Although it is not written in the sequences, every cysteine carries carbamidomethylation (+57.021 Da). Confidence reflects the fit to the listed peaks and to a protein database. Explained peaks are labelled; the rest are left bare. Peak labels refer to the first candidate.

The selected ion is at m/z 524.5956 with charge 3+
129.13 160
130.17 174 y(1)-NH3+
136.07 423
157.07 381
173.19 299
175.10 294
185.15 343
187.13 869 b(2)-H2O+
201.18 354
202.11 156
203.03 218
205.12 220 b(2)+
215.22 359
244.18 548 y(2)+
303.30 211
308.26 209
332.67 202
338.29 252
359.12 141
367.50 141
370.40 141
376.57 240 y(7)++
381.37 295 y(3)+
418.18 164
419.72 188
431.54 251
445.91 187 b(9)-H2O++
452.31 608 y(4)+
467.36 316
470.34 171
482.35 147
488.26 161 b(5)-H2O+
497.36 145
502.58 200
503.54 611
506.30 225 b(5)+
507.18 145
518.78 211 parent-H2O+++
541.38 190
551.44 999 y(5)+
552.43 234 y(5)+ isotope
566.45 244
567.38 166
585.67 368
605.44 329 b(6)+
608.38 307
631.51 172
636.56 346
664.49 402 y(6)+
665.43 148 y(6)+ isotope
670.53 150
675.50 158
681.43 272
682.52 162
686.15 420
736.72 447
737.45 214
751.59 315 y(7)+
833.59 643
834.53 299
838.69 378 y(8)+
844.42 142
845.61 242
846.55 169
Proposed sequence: M(+15.99)GTAEVESSLVAHPK
How sure: 99%
Close rivals: nothing close
Mass error: -0.7 ppm; Intensity explained: 36%; Backbone bonds with an ion: 10 of 14; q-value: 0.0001; Protein's organism: Methylorubrum extorquens; Observed mass: 1570.765 Da

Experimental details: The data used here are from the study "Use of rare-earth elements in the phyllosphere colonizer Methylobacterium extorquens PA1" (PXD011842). The sample was obtained from Methylorubrum extorquens PA1. The sample: strain: PA1; material: bacterial cells. Protease for the digest: trypsin. The mass spectrometer used was Orbitrap Fusion, with HCD as the fragmentation method. Fragment m/z values are accurate only to about 0.5.